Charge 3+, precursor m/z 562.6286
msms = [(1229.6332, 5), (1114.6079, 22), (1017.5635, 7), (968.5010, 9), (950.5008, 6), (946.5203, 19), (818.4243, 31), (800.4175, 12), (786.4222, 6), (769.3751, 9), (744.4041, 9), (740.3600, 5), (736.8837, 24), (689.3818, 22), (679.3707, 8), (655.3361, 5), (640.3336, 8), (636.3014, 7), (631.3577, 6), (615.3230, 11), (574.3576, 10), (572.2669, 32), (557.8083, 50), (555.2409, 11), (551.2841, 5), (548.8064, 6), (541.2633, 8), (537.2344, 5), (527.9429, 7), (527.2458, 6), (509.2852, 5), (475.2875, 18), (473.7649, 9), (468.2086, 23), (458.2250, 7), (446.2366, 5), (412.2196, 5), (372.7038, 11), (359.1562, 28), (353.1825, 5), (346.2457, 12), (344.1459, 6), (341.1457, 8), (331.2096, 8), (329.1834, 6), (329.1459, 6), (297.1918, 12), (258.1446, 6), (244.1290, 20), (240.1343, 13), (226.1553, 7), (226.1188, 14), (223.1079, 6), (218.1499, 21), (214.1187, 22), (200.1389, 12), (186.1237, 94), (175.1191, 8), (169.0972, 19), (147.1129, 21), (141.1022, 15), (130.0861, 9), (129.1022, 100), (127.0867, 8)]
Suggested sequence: NVDKDPAKEDVEKAK
Match confidence: 99%
Calculated mass: 1684.8632 Da; Precursor error: +0.5 ppm; Explained intensity: 81%; Cleavages seen: 14 of 14; Precursor neutral mass: 1684.864 Da
Assignments: y1-H2O (129.10), a2 (186.12), y10++ (557.81), b5 (572.27), y7 (818.42), internal-DKD (359.16), y13++ (736.88), y6 (689.38), b2 (214.12), y10 (1114.61), y2 (218.15), y1 (147.11), internal-DK (244.13), internal-PA (169.10), y8 (946.52), y4 (475.29), internal-PA-CO (141.10), internal-KE-H2O (240.13), internal-PAK (297.19), y2-H2O (200.14), y7-H2O (800.42), y3 (346.25), b5-NH3 (555.24), y11++ (615.32), y5 (574.36), y1-NH3 (130.09), y8++ (473.76), internal-PAKED (541.26), y12++ (679.37), internal-PAKEDV (640.33), y9 (1017.56), internal-VDKD (458.23), b3 (329.15), internal-KE (258.14), internal-EDV (344.15), y14++ (786.42), y10-H2O++ (548.81), internal-AKE (329.18), y11 (1229.63), b7 (740.36), internal-KDPA (412.22), y9++ (509.29)

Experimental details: The sample was taken from Homo sapiens. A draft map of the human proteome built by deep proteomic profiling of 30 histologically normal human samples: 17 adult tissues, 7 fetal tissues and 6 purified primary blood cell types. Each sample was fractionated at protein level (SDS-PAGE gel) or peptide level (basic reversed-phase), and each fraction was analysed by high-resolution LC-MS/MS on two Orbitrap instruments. Experimental condition: clinical group: histologically normal; time: fetal; material: ovary; extract: basic reversed-phase peptide fractionation; method: basic reversed-phase fractionation, LTQ Orbitrap Elite; fraction: 01. The enzyme used for digestion was trypsin. Fragment ions were generated by HCD.